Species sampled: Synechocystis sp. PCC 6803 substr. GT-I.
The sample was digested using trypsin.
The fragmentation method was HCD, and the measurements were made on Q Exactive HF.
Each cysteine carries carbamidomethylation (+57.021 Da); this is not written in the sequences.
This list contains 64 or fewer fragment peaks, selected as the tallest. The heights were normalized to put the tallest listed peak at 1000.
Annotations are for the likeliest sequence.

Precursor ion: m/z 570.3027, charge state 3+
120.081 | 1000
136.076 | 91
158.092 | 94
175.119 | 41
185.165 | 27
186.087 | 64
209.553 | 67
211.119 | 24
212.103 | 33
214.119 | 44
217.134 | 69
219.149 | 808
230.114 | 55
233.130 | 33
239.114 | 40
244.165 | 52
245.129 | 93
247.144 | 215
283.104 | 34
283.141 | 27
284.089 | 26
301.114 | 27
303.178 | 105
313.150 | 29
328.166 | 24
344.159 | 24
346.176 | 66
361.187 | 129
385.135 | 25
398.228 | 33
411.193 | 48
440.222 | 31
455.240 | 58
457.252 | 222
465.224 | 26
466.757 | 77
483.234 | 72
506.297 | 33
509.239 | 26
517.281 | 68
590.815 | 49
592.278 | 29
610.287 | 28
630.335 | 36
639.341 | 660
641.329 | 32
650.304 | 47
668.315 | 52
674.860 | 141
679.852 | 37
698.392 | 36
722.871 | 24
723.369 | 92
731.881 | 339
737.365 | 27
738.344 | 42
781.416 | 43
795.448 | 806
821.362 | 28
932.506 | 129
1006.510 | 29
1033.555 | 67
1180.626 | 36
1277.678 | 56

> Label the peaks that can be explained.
{"120.081": "imm(F)", "158.092": "y1-NH3", "175.119": "y1", "186.087": "int. NA", "211.119": "int. TH-CO", "214.119": "int. VN", "217.134": "int. PF-CO", "219.149": "a2", "239.114": "int. TH", "245.129": "int. PF", "247.144": "b2", "283.141": "int. NAP", "328.166": "int. PFT-H2O", "344.159": "b3-NH3", "346.176": "int. PFT", "361.187": "b3", "398.228": "y7++", "440.222": "y4-NH3", "457.252": "y4", "466.757": "y8++", "483.234": "int. PFTH", "517.281": "y9++", "590.815": "y10++", "630.335": "y11-H2O++", "639.341": "y11++", "674.860": "y12++", "698.392": "y6", "722.871": "y13-H2O++", "723.369": "y13-NH3++", "731.881": "y13++", "781.416": "y14++", "795.448": "y7", "932.506": "y8", "1033.555": "y9", "1180.626": "y10", "1277.678": "y11"}

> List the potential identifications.
FVNAPFTHPQIPQGR, high

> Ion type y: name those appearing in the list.
y1, y4, y6, y7, y8, y9, y10, y11, y12, y13 and y14.

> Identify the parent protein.
Serine esterase (sll1284, P73192), residues 53 to 67.